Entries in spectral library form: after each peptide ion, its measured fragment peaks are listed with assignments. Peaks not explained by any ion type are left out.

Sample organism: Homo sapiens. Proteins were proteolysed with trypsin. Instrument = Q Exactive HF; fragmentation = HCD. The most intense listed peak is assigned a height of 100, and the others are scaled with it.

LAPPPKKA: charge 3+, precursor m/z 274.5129
70.066 82 P immonium
72.045 3 y1-H2O
84.082 26 K-NH3 immonium
86.097 100 L/I immonium
141.103 22 AP-CO internal
157.134 27 a2
169.098 10 AP internal
185.130 7 b2
195.114 3 PP internal
218.151 6 y2
226.156 11 PK internal
257.198 2 KK internal
270.680 19 y5++
282.182 2 b3
310.695 2 y6-NH3++
319.206 44 y6++
323.209 4 PPK internal
354.252 2 PKK internal
354.725 4 y7++
443.299 12 y4
451.305 7 PPKK internal
540.351 37 y5
Chance of being right: 0.99